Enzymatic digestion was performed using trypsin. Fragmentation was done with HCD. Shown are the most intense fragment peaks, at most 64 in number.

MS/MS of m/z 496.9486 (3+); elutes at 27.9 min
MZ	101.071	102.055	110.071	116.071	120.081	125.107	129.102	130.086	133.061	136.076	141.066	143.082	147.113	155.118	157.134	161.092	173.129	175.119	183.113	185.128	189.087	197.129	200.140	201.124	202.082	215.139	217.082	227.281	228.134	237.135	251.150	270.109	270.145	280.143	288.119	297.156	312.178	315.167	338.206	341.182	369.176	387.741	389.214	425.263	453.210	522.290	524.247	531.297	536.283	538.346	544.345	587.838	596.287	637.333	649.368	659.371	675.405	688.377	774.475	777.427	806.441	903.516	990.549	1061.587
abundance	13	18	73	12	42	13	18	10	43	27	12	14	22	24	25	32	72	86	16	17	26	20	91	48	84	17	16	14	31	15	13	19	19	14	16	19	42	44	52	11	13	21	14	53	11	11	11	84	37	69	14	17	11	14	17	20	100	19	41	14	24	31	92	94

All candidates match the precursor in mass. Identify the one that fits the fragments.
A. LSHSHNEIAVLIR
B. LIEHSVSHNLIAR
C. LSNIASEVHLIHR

The answer is C. In terms of matched b and y ions, the counts are 3 for A, 2 for B and 16 for C.

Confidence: 99%
Ions assigned: 102.055 (immonium E) | 110.071 (immonium H) | 157.134 (internal IA-28) | 173.129 (a2) | 175.119 (y1) | 183.113 (b2-18) | 185.128 (internal IA) | 189.087 (internal SE-28) | 200.140 (internal NI-28) | 201.124 (b2) | 202.082 (internal SN) | 217.082 (internal SE) | 228.134 (internal NI) | 237.135 (internal VH) | 251.150 (internal HL) | 270.109 (internal ASE-18) | 288.119 (internal ASE) | 297.156 (b3-18) | 312.178 (y2) | 315.167 (b3) | 338.206 (y5(2+)) | 387.741 (y6(2+)) | 425.263 (y3) | 453.210 (internal SEVH) | 522.290 (y9-18(2+)) | 531.297 (y9(2+)) | 538.346 (y4) | 587.838 (y10(2+)) | 675.405 (y5) | 688.377 (y12(2+)) | 774.475 (y6) | 903.516 (y7) | 990.549 (y8) | 1061.587 (y9)